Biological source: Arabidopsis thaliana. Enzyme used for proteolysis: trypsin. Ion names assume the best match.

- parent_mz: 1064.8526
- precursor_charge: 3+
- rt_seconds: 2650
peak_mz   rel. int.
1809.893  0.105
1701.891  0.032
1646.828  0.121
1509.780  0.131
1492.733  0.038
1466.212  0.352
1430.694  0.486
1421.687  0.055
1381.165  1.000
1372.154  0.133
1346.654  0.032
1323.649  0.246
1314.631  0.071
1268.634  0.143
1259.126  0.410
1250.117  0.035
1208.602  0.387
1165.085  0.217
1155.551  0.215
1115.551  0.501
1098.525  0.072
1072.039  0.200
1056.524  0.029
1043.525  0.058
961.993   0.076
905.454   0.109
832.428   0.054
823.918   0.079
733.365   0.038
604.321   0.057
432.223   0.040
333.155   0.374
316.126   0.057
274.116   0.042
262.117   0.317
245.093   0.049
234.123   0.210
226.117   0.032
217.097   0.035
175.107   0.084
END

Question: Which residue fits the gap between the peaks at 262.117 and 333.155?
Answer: The two peaks differ by 71.038; this matches alanine (A), residue mass 71.037.

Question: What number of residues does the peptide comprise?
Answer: It contains 28 residues.

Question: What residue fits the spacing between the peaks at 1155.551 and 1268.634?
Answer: The spacing comes out at 113.083. That corresponds to leucine or isoleucine (L/I), residue mass 113.084.

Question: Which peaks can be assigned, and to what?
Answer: {"a2": 234.123, "b2-NH3": 245.093, "b2": 262.117, "b3-NH3": 316.126, "b3": 333.155, "b4": 432.223, "y5": 604.321, "y6": 733.365, "y14 2+": 823.918, "y7": 832.428, "y15 2+": 905.454, "y16 2+": 961.993, "y17 2+": 1043.525, "y18 2+": 1072.039, "y9": 1098.525, "y19 2+": 1115.551, "y10": 1155.551, "y20 2+": 1165.085, "y21 2+": 1208.602, "y22-H2O 2+": 1250.117, "y22 2+": 1259.126, "y11": 1268.634, "y23-H2O 2+": 1314.631, "y23 2+": 1323.649, "y24-H2O 2+": 1372.154, "y24 2+": 1381.165, "y25-H2O 2+": 1421.687, "y25 2+": 1430.694, "y26 2+": 1466.212, "y13": 1509.780, "y14": 1646.828, "y15": 1809.893}

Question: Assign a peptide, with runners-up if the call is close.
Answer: NFAVDETSVSGYIYHQLLGHEVEAQMVR [99%]

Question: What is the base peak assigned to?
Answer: At m/z 1381.165 the ion is y24 2+, which denotes the last 24 residues (DETSVSGYIYHQLLGHEVEAQMVR), charge 2+.

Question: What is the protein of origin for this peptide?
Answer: Regulator of nonsense transcripts 1 homolog (UPF1, Q9FJR0), residues 447 to 474.